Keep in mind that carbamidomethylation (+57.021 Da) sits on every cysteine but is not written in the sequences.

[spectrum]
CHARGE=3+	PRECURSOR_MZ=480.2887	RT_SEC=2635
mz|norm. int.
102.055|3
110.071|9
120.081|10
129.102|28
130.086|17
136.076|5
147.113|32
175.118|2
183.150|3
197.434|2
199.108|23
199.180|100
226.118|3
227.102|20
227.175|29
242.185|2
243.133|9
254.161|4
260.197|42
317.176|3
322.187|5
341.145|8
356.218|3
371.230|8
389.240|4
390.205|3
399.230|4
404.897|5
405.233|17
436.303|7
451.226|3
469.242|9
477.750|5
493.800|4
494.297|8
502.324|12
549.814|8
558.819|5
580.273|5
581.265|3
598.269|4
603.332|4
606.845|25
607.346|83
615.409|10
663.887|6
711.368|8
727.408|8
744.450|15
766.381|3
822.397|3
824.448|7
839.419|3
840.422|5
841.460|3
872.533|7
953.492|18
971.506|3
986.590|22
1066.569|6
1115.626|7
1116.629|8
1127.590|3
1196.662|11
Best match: ILPENKELLEIK
Conf.: confident, 99%
Elemental formula: C66H115N15O20 | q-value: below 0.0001
Peak annotations: 102.055 -> E immonium | 129.102 -> y1-H2O | 130.086 -> y1-NH3 | 147.113 -> y1 | 199.108 -> PE-CO internal | 199.180 -> a2 | 227.102 -> PE internal | 227.175 -> b2 | 242.185 -> y2-H2O | 243.133 -> EL internal | 260.197 -> y2 | 341.145 -> PEN internal | 356.218 -> ELL internal | 371.230 -> y3-H2O | 389.240 -> y3 | 404.897 -> y10 3+ | 469.242 -> PENK internal | 493.800 -> y8 2+ | 502.324 -> y4 | 606.845 -> y10 2+ | 615.409 -> y5 | 711.368 -> PENKEL internal | 744.450 -> y6 | 824.448 -> b7 | 986.590 -> y8 | 1115.626 -> y9 | 1116.629 -> y9 13C

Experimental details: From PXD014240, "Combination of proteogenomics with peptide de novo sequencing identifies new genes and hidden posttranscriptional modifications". Sample species: Sordaria macrospora. Protein cleavage by trypsin.